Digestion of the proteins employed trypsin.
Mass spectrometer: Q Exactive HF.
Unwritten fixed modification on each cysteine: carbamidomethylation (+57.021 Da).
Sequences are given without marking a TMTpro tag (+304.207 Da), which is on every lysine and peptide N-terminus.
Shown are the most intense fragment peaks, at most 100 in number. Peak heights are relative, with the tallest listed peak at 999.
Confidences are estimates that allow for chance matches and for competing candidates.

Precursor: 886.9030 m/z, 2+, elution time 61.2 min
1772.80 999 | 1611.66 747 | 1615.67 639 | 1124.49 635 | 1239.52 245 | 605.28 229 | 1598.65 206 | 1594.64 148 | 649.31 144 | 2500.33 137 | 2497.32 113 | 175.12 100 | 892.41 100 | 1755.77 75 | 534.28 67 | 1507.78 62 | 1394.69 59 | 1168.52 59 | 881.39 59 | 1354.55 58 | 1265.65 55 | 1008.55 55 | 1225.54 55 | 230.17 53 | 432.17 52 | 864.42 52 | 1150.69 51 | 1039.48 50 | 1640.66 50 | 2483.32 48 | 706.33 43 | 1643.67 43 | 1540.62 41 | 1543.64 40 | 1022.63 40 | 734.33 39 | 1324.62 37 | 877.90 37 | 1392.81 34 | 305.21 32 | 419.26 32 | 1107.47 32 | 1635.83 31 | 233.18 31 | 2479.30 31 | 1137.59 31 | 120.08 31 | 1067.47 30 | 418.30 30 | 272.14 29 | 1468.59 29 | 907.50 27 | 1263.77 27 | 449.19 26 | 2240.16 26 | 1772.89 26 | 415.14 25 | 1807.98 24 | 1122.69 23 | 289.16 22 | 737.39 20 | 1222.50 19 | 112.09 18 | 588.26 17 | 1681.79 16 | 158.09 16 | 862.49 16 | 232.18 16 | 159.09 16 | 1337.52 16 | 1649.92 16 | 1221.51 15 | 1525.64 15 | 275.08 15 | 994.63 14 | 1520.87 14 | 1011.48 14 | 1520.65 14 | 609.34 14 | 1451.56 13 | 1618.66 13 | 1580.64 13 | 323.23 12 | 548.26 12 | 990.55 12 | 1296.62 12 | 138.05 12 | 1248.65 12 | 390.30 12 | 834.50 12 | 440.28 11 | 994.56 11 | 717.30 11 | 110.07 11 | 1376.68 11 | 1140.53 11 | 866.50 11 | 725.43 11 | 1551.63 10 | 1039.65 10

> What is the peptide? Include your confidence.
NDDGWFEGVCNR
Certainty: secure

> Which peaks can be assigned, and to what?
precursor at 1772.80, y9 at 1124.49, y10 at 1239.52, y5 at 605.28, b3 at 649.31, y1 at 175.12, b5 at 892.41, b2 at 534.28, b7 at 1168.52, y7 at 881.39, y11 at 1354.55, b8 at 1225.54, y3-NH3 at 432.17, a5 at 864.42, b6 at 1039.48, b4 at 706.33, y6 at 734.33, b9 at 1324.62, precursor-H2O++ at 877.90, tag ion at 305.21, b1 at 419.26, y9-NH3 at 1107.47, F immonium at 120.08, y8 at 1067.47, y2-NH3 at 272.14, y3 at 449.19, y2 at 289.16, y10-NH3 at 1222.50, R-NH3 immonium at 112.09, y5-NH3 at 588.26, y1-NH3 at 158.09, W immonium at 159.09, y11-NH3 at 1337.52, y10-H2O at 1221.51, a6 at 1011.48, y4 at 548.26, a9 at 1296.62, y6-NH3 at 717.30, a7 at 1140.53